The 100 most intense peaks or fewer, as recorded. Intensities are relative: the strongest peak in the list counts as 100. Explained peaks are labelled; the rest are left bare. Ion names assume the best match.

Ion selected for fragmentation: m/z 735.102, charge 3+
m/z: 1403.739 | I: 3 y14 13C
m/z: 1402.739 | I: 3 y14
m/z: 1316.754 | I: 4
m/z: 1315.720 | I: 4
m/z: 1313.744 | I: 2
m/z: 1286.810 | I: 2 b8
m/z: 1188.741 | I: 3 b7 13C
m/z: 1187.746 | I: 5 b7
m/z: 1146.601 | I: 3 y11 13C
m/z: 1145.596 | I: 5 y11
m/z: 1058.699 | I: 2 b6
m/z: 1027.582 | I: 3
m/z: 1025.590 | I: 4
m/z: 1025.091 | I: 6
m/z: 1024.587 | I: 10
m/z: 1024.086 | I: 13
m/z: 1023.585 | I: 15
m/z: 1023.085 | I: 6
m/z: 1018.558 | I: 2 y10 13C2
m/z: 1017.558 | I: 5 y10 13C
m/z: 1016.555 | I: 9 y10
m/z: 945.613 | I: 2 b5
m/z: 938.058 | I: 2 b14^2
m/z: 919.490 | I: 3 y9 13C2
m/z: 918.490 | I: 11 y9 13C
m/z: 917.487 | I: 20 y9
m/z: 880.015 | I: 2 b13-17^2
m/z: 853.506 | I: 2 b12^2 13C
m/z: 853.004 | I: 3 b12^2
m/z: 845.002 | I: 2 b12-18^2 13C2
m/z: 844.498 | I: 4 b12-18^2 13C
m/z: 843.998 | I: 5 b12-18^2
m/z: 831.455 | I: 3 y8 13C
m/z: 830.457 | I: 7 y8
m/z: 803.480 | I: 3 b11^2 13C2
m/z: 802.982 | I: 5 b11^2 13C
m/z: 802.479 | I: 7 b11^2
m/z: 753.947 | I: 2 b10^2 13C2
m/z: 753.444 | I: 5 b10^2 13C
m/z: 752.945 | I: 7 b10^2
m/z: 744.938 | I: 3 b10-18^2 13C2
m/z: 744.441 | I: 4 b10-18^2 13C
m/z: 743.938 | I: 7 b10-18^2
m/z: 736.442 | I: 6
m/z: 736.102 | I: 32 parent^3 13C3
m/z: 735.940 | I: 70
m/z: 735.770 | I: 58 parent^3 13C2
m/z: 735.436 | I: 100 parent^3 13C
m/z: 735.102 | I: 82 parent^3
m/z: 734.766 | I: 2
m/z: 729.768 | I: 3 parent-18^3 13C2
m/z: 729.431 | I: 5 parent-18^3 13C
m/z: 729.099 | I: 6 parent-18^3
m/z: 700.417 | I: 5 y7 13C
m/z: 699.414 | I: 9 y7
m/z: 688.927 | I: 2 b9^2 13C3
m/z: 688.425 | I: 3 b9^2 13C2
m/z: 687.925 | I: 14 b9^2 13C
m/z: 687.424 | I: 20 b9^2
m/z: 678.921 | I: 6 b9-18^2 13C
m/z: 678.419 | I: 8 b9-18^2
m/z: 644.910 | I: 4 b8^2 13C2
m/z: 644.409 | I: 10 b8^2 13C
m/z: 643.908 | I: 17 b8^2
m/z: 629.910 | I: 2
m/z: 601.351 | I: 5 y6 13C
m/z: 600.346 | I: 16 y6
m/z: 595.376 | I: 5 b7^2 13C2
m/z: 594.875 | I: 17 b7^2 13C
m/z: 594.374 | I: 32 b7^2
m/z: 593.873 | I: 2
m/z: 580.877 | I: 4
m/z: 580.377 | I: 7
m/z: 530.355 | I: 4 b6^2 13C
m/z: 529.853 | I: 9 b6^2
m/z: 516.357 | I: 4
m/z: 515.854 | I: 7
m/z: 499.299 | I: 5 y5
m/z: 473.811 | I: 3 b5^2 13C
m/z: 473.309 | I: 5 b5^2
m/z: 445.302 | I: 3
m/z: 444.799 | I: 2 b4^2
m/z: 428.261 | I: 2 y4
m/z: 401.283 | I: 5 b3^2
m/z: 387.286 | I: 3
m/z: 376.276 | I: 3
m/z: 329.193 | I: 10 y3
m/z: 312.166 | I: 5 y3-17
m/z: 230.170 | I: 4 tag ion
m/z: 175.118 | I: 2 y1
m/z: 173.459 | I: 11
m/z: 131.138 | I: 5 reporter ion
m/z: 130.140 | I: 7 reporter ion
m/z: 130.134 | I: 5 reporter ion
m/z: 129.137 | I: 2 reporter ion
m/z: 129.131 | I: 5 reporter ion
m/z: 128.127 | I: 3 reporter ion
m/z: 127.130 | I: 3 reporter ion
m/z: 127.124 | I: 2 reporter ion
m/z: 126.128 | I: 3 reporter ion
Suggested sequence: (+229.16)-K(+229.16)TLSGLEVSMVTAVPGR (very high)
PTMs: a TMT 6/10/11-plex tag on the N-terminus and a TMT 6/10/11-plex tag on K1; Share of listed intensity explained: 79%; Backbone bonds with an ion: 13 of 16; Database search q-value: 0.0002; Protein: Glutathione reductase, mitochondrial (GSR, P00390); Location: 300-316; Stretches of unproven order: K1-L3, P15-G16

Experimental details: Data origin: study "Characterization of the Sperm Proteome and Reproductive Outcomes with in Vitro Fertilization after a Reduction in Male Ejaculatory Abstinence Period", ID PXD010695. Biological source: Homo sapiens. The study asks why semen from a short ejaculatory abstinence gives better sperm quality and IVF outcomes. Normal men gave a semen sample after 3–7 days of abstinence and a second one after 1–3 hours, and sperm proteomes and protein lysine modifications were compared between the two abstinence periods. Sperm proteins digested with trypsin; label-free LC-MS/MS proteomics and analysis of lysine modifications (trimethyl, butyryl, propionyl, malonyl). The sample: material: sperm from semen; clinical group: normal. Enzyme: trypsin. These are HCD spectra acquired on Orbitrap Fusion.